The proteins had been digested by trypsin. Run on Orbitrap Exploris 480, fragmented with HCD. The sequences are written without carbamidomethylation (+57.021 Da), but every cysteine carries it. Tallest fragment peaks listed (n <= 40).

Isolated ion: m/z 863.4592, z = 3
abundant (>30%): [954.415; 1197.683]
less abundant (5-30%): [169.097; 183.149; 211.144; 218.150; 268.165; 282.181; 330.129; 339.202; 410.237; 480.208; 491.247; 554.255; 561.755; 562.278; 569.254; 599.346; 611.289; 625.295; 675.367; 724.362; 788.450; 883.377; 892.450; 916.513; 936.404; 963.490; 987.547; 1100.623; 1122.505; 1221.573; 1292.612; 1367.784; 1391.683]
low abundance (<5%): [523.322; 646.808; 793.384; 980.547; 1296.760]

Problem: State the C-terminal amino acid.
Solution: The residue is lysine (K).

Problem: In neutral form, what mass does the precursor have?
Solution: Mass (neutral) 2587.356 Da, computed as (m/z − 1.00728) × 3.

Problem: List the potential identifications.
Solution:
* EEAPAAGGEAAPAVAVPIAQLLASADAK (99%)

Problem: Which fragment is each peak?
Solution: 218.150 y2, 491.247 y5, 562.278 y6, 675.367 y7, 788.450 y8, 916.513 y9, 987.547 y10, 1100.623 y11, 1197.683 y12, 599.346 y12^2+, 1296.760 y13, 1367.784 y14, 330.129 b3, 569.254 b6, 883.377 b10, 954.415 b11, 1122.505 b13, 1221.573 b14, 1292.612 b15, 1391.683 b16, 480.208 b5-H2O, 936.404 b11-H2O, 169.097 internal AP, 183.149 internal PI-CO, 211.144 internal PI, 268.165 internal PAV, 282.181 internal PIA, 339.202 internal APAV, 410.237 internal PIAQ, 523.322 internal PIAQL

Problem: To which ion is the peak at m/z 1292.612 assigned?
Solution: The m/z 1292.612 peak is b15, meaning the first 15 residues (EEAPAAGGEAAPAVA), charge 1+.

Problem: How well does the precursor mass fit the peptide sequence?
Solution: Calculated m/z 863.4571 implies an error of +2.5 ppm.